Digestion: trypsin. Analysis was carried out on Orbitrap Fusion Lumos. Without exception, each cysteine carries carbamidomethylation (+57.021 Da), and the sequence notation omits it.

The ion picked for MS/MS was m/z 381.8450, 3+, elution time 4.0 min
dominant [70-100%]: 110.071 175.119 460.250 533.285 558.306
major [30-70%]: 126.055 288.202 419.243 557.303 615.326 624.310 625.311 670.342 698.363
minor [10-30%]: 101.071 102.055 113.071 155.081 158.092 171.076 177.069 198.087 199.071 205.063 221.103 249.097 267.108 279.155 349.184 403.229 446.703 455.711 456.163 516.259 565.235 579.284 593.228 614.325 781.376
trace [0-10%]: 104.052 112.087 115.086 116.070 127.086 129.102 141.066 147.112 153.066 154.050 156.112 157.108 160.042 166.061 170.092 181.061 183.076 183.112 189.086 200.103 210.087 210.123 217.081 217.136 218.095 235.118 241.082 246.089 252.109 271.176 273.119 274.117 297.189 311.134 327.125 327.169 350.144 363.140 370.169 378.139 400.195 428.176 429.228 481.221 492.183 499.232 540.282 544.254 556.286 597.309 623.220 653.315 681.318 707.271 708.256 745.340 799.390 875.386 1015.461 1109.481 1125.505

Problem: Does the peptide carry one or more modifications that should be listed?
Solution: Nope.

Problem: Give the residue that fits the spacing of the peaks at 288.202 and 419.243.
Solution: Measured gap 131.041 versus residue mass 131.040: a match to methionine (M).

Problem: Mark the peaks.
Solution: y1 175.119, y2 288.202, y3 419.243, y3++ 210.123, y4 533.285, y5 670.342, y6 799.390, y6++ 400.195, y8 1015.461, b6++ 363.140, y1-H2O 157.108, y1-NH3 158.092, y2-NH3 271.176, y4-NH3 516.259, y5-NH3 653.315, y6-H2O 781.376, y7-H2O++ 455.711, y8-H2O++ 499.232, b2-H2O 198.087, b2-NH3 199.071, b3-H2O 327.125, b5-H2O 593.228, b6-H2O 707.271, b6-NH3 708.256, a1 101.071, imm. E 102.055, imm. M 104.052, imm. H 110.071, imm. R-NH3 112.087

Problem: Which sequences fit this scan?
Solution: QSEEHNMLR
Confidence in the match: 99%

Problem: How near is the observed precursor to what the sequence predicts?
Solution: The mass error is -0.6 ppm, as the calculated m/z is 381.8452.

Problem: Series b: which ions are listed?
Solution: b6.